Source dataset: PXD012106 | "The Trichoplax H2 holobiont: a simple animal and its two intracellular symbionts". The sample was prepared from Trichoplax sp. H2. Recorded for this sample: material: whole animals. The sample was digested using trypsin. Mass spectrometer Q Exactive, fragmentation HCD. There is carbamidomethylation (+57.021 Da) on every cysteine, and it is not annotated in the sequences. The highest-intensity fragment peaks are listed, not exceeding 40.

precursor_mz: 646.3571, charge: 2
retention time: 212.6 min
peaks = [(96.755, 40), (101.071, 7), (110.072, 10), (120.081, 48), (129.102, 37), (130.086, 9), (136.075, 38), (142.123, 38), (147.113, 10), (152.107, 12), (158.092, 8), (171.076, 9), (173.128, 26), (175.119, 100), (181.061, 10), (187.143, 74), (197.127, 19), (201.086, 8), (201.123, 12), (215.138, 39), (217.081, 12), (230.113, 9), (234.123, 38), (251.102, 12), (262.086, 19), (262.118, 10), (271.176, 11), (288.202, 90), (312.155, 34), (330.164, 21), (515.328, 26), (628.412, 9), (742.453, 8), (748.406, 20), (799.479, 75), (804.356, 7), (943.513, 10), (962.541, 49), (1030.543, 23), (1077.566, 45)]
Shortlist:
1. LTDYGNLNILR	very strong
PTMs: none
Monoisotopic mass: 1290.6932 Da
Precursor mass error: +5.0 ppm
Explained intensity: 61%
Backbone bonds with an ion: 8 of 10
Protein match: Reticulocalbin-3 (TRIADDRAFT_37183, B3RNM3)
Residues: 306-316
Neutral mass: 1290.700 Da
Residues whose order the peaks leave open: L1-T2, N8-I9
Annotated peaks:
136.075: imm(Y)
158.092: y1-NH3
175.119: y1
187.143: a2
197.127: b2-H2O
215.138: b2
217.081: internal TD
271.176: y2-NH3
288.202: y2
312.155: b3-H2O
330.164: b3
515.328: y4
628.412: y5
742.453: y6
799.479: y7
962.541: y8
1077.566: y9